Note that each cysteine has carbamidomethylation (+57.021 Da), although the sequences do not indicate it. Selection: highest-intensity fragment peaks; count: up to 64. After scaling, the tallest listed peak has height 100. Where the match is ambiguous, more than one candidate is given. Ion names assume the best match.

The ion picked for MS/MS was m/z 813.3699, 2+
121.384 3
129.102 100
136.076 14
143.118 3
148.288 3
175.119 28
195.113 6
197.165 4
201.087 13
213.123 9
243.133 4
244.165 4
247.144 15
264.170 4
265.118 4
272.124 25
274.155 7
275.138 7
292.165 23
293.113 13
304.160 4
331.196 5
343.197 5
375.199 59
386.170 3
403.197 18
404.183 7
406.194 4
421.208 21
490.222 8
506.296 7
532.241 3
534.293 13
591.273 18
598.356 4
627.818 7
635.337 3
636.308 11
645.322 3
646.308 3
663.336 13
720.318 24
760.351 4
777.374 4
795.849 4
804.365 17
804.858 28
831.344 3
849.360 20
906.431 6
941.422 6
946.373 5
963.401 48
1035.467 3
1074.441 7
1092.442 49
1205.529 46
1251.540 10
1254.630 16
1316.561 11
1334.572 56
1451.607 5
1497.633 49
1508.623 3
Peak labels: immonium Y = 136.076; y1 = 175.119; AE internal = 201.087; EL internal = 243.133; a2 = 264.170; YE-28 internal = 265.118; b2-18 = 274.155; b2-17 = 275.138; b2 = 292.165; YE internal = 293.113; y2 = 304.160; y3 = 375.199; b3-18 = 403.197; b3-17 = 404.183; YEL internal = 406.194; b3 = 421.208; y4 = 490.222; a4 = 506.296; b4 = 534.293; y5 = 591.273; a5 = 635.337; b5-18 = 645.322; b5-17 = 646.308; b5 = 663.336; y6 = 720.318; b6-17 = 760.351; b6 = 777.374; prec-18^2+ = 804.365; prec-17^2+ = 804.858; y7-18 = 831.344; y7 = 849.360; y8-17 = 946.373; y8 = 963.401; b8 = 1035.467; y9-18 = 1074.441; y9 = 1092.442; y10 = 1205.529; b10 = 1251.540; y11-18 = 1316.561; y11 = 1334.572; b12 = 1451.607; y12 = 1497.633
Possible identities:
1) KYELENEETDAER | firm
PTMs: none
Formula: C67H104N18O29
Monoisotopic mass: 1624.7217 Da
Explained intensity: 74%
Cleavages seen: 12 of 12

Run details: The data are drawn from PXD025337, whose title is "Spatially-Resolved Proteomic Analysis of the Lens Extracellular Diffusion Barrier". The analysed material came from Bos taurus. The study characterises proteins that may form the extracellular diffusion barrier in the bovine lens. Three regions of the lens cortex, defined by dye penetration, were isolated by laser capture microdissection. Soluble and insoluble protein fractions from each region were compared by quantitative proteomics. Sample details: material: lens cortex (laser capture microdissected). The protease here was trypsin. Data were collected with HCD fragmentation on Q Exactive Plus.